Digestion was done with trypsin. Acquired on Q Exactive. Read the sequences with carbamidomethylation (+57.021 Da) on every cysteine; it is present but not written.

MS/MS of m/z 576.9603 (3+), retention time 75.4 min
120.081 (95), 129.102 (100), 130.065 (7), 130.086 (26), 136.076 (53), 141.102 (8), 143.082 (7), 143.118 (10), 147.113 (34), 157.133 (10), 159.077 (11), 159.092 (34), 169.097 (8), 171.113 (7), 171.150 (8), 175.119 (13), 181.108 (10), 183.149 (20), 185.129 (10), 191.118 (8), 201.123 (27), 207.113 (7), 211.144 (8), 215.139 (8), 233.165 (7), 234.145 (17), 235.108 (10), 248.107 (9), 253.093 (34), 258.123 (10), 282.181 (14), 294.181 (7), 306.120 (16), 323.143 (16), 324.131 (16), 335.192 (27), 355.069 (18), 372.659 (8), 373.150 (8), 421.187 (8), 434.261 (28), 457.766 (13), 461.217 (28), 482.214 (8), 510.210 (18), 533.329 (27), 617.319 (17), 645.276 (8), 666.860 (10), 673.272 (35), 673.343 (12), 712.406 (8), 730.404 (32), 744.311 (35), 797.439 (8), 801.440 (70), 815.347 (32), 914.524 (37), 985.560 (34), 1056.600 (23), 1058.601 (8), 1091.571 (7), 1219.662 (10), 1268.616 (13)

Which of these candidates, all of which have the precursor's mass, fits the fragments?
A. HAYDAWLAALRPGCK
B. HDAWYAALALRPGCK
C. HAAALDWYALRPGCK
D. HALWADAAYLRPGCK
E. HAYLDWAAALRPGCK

B, i.e. HDAWYAALALRPGCK. Looking at matched b and y ions, we get 8 for A, 17 for B, 5 for C, 4 for D and 5 for E.

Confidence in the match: very high, 99%
Matched peaks: y1 +K (147.113); y4 +PGC (461.217); y5 +R (617.319); y6 +L (730.404); y7 +A (801.440); y8 +L (914.524); y8²⁺ (457.766); y9 +A (985.560); y10 +A (1056.600); y11 +Y (1219.662); b2 +HD (253.093); b3 +A (324.131); b4 +W (510.210); b5 +Y (673.272); b6 +A (744.311); b6²⁺ (372.659); b7 +A (815.347); y1-H2O (129.102); y1-NH3 (130.086); b3-H2O (306.120); a4 (482.214); a5 (645.276); int(AA) (143.082); int(AL-CO) (157.133); int(AL) (185.129); int(YA-CO) (207.113); int(YA) (235.108); int(AW) (258.123); int(DAW) (373.150); int(AWY) (421.187); imm Y (136.076); imm W (159.092)